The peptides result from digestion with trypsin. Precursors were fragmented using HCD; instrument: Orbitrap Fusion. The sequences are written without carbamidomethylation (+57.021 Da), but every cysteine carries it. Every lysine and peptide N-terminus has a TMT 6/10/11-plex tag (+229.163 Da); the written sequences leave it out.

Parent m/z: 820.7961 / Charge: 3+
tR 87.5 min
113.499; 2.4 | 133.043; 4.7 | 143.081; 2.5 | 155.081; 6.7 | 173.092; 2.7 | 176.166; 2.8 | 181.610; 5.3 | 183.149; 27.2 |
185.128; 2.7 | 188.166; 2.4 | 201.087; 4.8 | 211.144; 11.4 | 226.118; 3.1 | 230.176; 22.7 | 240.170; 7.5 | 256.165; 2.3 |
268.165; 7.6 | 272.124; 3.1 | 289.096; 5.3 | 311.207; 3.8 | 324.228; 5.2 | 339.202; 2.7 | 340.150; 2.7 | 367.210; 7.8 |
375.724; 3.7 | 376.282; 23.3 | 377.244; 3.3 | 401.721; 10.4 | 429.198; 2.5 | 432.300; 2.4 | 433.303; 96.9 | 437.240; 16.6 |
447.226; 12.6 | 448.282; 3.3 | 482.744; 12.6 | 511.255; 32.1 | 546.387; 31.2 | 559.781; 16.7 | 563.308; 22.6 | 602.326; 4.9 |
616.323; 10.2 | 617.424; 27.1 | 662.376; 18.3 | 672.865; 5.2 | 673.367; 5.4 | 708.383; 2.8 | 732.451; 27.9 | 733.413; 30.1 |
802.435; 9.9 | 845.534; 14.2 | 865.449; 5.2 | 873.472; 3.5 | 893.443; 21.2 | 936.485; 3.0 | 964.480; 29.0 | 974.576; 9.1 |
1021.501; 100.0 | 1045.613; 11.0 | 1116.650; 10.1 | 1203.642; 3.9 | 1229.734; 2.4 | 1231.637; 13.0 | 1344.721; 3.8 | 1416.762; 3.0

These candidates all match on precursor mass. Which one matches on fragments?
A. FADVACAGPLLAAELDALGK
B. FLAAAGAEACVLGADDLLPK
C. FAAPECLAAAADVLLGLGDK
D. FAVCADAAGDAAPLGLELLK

It is A, FADVACAGPLLAAELDALGK. Ion types: b and y; matched: 20 for A, 2 for B, 5 for C and 5 for D.

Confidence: 0.99
Assignments: 1021.50 is b8, 433.30 is y2, 546.39 is y3, 733.41 is b5, 964.48 is b7, 732.45 is y5, 183.15 is internal PL-CO, 617.42 is y4, 376.28 is y1, 563.31 is b3, 893.44 is b6, 662.38 is b4, 845.53 is y6, 1231.64 is b10, 211.14 is internal PL, 1045.61 is y8, 1116.65 is y9, 974.58 is y7, 268.17 is internal GPL, 155.08 is internal GP, 289.10 is internal CAG, 324.23 is internal PLL, 865.45 is a6, 201.09 is internal AE, 133.04 is immonium C(cam), 1203.64 is a10, 1344.72 is b11, 448.28 is b2, 377.24 is b1, 272.12 is internal AAE, 226.12 is internal AGP, 936.49 is a7, 173.09 is internal AE-CO, 339.20 is internal AGPL, 185.13 is internal LA, 429.20 is internal AELD, 143.08 is internal AA, 1229.73 is y10, 256.17 is internal LAA